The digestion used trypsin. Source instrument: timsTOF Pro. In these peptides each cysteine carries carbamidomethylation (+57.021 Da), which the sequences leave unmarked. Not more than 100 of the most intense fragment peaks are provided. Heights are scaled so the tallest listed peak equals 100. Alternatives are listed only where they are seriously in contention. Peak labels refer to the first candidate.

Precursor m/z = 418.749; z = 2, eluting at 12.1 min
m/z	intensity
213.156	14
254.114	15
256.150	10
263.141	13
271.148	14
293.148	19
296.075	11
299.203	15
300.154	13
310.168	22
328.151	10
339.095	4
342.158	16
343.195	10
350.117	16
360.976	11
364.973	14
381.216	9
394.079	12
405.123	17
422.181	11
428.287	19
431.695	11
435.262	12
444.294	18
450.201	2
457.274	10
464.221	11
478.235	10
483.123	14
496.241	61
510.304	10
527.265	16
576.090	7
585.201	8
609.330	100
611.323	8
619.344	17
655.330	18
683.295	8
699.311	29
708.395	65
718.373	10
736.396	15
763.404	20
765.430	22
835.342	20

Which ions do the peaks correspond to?
  293.148 y2-NH3
  300.154 internal IDA
  381.216 y3
  478.235 y4-H2O
  496.241 y4
  609.330 y5
  708.395 y6

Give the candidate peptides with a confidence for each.
KVIDAYK
Confidence in the match: 0.90

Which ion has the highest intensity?
m/z 609.330 is labelled y5, which refers to the last 5 residues (IDAYK), charge 1+.

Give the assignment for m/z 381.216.
The peak at m/z 381.216 is assigned to y3, which represents the last 3 residues (AYK), charge 1+.